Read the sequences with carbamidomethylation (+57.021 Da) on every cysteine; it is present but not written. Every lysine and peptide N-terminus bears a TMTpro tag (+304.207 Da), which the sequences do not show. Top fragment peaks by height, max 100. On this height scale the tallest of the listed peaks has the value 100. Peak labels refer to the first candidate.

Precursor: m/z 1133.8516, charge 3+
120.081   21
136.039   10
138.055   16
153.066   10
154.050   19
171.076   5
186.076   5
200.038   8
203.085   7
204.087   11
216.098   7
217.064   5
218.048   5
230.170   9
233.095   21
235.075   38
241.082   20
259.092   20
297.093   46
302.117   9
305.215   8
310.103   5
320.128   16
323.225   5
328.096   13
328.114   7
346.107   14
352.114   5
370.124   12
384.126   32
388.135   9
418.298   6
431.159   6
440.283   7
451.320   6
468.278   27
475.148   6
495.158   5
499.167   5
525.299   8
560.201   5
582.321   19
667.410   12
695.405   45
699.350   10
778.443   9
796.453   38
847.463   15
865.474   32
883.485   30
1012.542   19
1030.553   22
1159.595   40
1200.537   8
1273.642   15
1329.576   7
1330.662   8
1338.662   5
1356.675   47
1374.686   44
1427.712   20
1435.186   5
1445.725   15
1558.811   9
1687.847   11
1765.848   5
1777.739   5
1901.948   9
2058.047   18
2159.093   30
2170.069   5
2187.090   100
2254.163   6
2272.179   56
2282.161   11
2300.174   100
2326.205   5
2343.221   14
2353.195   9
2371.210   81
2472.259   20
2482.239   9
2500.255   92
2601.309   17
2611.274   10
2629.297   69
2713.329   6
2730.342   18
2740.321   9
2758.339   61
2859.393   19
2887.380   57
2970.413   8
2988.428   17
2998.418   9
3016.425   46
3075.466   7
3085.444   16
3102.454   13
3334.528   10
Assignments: y2 +M(ox)M 297.093, y3 +S 384.126, b1 +Y 468.278, b2 +G 525.299, b3 +G 582.321, b4 +I 695.405, b5 +T 796.453, b6 +S 883.485, b7 +F 1030.553, b8 +E 1159.595, b9 +N 1273.642, b10 +T 1374.686, b11 +A 1445.725, b12 +I 1558.811, b13 +E 1687.847, b15 +VD 1901.948, b16 +R 2058.047, b17 +E 2187.090, b18 +I 2300.174, b19 +A 2371.210, b20 +E 2500.255, b21 +E 2629.297, b22 +E 2758.339, b23 +E 2887.380, b24 +E 3016.425, y2-CH4SO 233.095, y3-CH4SO 320.128, y4-H2O 495.158, y15-CH4SO 1777.739, b5-H2O 778.443, b6-H2O 865.474, b7-H2O 1012.542, b10-H2O 1356.675, b11-H2O 1427.712, b17-NH3 2170.069, b18-H2O 2282.161, b19-H2O 2353.195, b20-H2O 2482.239, b21-H2O 2611.274, b22-H2O 2740.321, b23-H2O++ 1435.186, b24-H2O 2998.418, b25-H2O 3085.444, a1 440.283, a4 667.410, a17 2159.093, a18 2272.179, a19 2343.221, a20 2472.259, a21 2601.309, a22 2730.342, a23 2859.393, a24 2988.428, int NT 216.098, int SM(ox)-H2O 217.064, int SM(ox) 235.075, int EE-H2O 241.082, int EE 259.092, int EEE-H2O 370.124, int EEE 388.135, immonium F 120.081, tag ion 305.215
Putative peptide: YGGITSFENTAIEVDREIAEEEEESM(ox)M
Confidence: tentative
Next best: YGGITSFENTAIEVDREIAEEEEESMM(ox) (tentative)
The fragments leave the site open.
Protein's organism: Rattus norvegicus

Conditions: This one is from Rattus norvegicus. Recorded for this sample: material: hippocampus; time: aged (70 weeks old at start); tmt mix: ethanol gavage and water gavage rats; fraction: 11. The protein sample was treated with trypsin for digestion. Data acquired on Q Exactive HF.